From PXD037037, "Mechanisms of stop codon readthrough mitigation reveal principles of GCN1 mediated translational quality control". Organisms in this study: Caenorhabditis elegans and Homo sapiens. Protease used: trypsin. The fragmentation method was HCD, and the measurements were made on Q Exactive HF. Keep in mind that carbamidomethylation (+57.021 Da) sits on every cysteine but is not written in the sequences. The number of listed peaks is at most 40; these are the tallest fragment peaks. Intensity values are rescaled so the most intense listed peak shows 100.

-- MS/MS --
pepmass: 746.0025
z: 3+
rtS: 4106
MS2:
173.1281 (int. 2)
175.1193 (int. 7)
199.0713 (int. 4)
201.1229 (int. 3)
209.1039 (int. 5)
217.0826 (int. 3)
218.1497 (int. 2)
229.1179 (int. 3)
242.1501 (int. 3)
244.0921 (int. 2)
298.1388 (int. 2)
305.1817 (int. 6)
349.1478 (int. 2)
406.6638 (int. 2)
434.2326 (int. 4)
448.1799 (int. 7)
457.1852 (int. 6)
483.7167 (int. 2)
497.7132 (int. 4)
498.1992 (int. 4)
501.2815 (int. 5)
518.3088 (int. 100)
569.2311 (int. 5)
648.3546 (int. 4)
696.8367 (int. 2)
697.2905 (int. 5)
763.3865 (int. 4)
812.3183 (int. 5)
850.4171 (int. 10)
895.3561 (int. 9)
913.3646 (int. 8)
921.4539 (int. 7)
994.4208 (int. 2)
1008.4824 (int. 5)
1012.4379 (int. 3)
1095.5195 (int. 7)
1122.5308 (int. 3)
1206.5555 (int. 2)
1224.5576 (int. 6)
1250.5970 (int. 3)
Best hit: AHSSDAQDTVESSASDTLESAK
Confidence in the match: 99%
Elemental formula: C88H142N26O42 | Theoretical neutral mass: 2234.9775 Da | Precursor mass error: +3.7 ppm | Species: Caenorhabditis elegans
Matched peaks: internal-DT-H2O 199.0713, y2-NH3 201.1229, b2 209.1039, internal-DT 217.0826, y2 218.1497, internal-VE 229.1179, internal-QD 244.0921, y3 305.1817, b7²⁺ 349.1478, b8²⁺ 406.6638, b9-H2O²⁺ 448.1799, b9²⁺ 457.1852, b10-H2O²⁺ 497.7132, b5 498.1992, b6 569.2311, y6 648.3546, b7 697.2905, y7 763.3865, b8 812.3183, y8 850.4171, b9-H2O 895.3561, b9 913.3646, y9 921.4539, b10-H2O 994.4208, y10 1008.4824, b10 1012.4379, y11 1095.5195, y12-H2O 1206.5555, y12 1224.5576